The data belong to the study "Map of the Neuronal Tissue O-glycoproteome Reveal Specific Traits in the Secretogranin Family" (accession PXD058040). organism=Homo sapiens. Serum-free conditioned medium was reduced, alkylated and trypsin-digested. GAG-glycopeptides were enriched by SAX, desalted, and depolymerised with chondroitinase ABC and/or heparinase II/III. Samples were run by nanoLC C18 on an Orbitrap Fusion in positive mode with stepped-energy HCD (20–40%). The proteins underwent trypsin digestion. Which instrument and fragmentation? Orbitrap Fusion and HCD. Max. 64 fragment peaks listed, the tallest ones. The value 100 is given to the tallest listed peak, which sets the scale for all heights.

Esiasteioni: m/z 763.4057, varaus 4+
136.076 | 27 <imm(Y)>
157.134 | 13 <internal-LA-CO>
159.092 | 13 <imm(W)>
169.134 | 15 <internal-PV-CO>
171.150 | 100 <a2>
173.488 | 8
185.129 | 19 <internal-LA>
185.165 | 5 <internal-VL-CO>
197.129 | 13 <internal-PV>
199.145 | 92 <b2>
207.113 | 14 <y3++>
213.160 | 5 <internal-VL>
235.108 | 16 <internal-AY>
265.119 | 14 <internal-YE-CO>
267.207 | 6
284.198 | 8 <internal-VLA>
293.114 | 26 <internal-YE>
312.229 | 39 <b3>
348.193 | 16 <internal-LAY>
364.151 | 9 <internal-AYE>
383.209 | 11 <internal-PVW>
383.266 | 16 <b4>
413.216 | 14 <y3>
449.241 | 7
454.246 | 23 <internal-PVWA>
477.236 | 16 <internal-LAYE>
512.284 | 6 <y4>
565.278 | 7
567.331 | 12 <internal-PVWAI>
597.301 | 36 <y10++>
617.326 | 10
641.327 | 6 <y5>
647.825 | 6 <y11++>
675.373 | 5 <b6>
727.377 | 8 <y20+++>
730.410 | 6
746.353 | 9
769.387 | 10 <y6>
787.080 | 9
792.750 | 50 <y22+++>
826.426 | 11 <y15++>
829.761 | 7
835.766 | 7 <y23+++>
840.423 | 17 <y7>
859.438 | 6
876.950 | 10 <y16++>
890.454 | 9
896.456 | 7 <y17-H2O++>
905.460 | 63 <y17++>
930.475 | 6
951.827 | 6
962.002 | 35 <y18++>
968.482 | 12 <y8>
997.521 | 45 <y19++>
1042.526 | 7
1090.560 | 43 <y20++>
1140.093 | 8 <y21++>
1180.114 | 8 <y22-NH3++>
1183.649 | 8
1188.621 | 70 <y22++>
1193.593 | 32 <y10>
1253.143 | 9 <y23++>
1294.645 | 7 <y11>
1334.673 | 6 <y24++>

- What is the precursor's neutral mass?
  Result 3049.594 Da; calc: (m/z − 1.00728) × 4.

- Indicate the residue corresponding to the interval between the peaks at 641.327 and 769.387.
  Here the gap is 128.060, a match for glutamine (Q) with its residue mass of 128.059.

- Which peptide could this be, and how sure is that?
  1) VVLAYEPVWAIGTGKTATPQQAQEVHEK, 0.99

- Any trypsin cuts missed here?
  1 missed: after K15.

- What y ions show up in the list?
  y3, y4, y5, y6, y7, y8, y10, y11, y15, y16, y17, y18, y19, y20, y21, y22, y23 and y24.